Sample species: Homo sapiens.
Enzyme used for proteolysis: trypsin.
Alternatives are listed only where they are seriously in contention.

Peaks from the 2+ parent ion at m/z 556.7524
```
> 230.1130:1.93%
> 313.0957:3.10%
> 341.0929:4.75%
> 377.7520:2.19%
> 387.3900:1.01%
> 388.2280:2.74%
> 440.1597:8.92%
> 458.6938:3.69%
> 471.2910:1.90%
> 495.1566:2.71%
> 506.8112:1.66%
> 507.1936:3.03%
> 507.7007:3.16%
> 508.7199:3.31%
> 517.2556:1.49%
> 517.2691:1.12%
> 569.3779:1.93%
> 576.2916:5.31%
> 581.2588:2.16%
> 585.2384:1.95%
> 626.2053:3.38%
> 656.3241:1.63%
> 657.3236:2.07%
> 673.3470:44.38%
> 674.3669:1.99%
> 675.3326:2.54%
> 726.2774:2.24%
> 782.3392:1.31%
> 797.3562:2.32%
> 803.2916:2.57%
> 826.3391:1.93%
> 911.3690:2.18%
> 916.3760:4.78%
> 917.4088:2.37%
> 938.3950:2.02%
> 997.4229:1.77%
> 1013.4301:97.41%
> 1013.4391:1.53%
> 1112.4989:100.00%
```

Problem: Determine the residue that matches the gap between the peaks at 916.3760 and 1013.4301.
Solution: The spacing comes out at 97.0541. That corresponds to proline (P), residue mass 97.0528.

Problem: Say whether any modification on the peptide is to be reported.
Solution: Yes. Present: phosphorylation on Y3.

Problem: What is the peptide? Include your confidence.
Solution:
1) VPY[+79.9663]PGMVNR, 99%

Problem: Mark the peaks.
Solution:
313.0957: internal PY[+79.9663]-CO
341.0929: internal PY[+79.9663]
388.2280: y3
440.1597: b3
458.6938: y7 2+
576.2916: y5
626.2053: internal PY[+79.9663]PGM
656.3241: y6-NH3
673.3470: y6
916.3760: y7
938.3950: b8
1013.4301: y8
1112.4989: p

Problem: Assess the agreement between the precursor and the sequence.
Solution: The expected m/z is 556.7516, making the error +1.5 ppm.

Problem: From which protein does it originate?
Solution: Tyrosine-protein kinase Yes (YES1, P07947), residues 471 to 479; number of other genes with the same peptide: 1.